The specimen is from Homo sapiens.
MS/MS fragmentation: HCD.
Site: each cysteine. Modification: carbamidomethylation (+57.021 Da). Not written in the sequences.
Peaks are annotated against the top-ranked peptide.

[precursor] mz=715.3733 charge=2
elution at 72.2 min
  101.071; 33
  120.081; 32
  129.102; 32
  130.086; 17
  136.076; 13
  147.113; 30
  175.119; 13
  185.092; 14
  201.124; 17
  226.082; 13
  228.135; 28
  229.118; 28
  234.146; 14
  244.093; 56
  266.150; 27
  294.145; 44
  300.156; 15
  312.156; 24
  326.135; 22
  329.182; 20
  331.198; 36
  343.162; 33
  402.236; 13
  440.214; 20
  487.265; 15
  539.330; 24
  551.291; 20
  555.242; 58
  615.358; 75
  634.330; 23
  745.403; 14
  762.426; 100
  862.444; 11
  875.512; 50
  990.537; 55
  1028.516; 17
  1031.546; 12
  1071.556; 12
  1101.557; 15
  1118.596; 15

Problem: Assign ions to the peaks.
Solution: 101.071 imm(Q), 120.081 imm(F), 129.102 y1-H2O+, 130.086 y1-NH3+, 147.113 y1+, 185.092 a2+, 201.124 TV internal, 228.135 VQ internal, 229.118 DL internal, 234.146 y2+, 244.093 QD internal, 294.145 b3-H2O+, 312.156 b3+, 329.182 TVQ internal, 331.198 y3+, 343.162 VQD internal, 402.236 y4+, 440.214 b4+, 551.291 y10-NH3++, 555.242 b5+, 615.358 y6+, 745.403 y7-NH3+, 762.426 y7+, 875.512 y8+, 990.537 y9+, 1028.516 b9+, 1118.596 y10+

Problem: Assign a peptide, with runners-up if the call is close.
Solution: (-17.03)-QTVQDLFGRAPSK
Reliability: 99%

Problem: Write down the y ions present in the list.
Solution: y1, y2, y3, y4, y6, y7, y8, y9 and y10.

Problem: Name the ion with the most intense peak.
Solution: The signal at m/z 762.426 is annotated y7+: the last 7 residues (FGRAPSK), charge 1+.

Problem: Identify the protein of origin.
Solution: Stress-70 protein, mitochondrial (HSPA9, P38646), residues 397 to 409.